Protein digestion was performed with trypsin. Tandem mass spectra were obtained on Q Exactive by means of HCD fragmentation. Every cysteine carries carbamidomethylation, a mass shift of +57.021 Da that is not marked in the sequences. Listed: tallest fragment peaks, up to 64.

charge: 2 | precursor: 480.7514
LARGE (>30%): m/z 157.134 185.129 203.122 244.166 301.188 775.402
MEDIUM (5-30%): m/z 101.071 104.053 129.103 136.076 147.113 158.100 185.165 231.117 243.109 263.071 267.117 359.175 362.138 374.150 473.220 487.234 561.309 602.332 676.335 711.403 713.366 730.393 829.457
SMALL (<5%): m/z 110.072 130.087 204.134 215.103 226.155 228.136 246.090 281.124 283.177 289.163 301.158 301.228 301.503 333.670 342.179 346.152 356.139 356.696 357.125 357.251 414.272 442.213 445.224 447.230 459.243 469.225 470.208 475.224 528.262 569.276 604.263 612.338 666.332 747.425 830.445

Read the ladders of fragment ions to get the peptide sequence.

The precursor is at m/z 480.7514, its charge is 2+, and its neutral mass is 959.488 Da.

Stepping through the y ions from the C-terminus, beginning from water plus a proton (19.018):
y1 147.113: +128.095 = K
y2 244.166: +97.053 = P
y3 357.251: +113.085 = L/I
y5 602.332: +245.081 = possibly M + N (order not shown)
y6 730.393: +128.061 = Q
y7 829.457: +99.064 = V
Spacing between the final y ion and MH+: 131.04 = M

In the b series, reading runs from the N-terminus and begins at a proton (1.007):
b2 231.117: +230.110 = possibly E + T, or M + V (order not shown)
b3 359.175: +128.058 = Q
b4 473.220: +114.045 = N
b5 604.263: +131.043 = M
Whole peptide (MH+, less water) minus the last b ion: 338.22 = residues not identified by this step

Matched peptide: MVQNMIPK. Calculated mass: 959.493 Da. The steps do not tell L from I, so the letters chosen there are not shown by the ladders.

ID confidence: probable
Peak assignments: 101.07 [imm(Q)], 104.05 [imm(M)], 129.10 [y_1-H2O], 130.09 [y_1-NH3], 147.11 [y_1], 203.12 [a_2], 226.16 [y_2-H2O], 231.12 [b_2], 244.17 [y_2], 342.18 [internal-VQN], 357.25 [y_3], 359.18 [b_3], 374.15 [internal-QNM], 445.22 [a_4], 473.22 [b_4], 487.23 [internal-QNMI], 602.33 [y_5], 604.26 [b_5], 713.37 [y_6-NH3], 730.39 [y_6], 829.46 [y_7]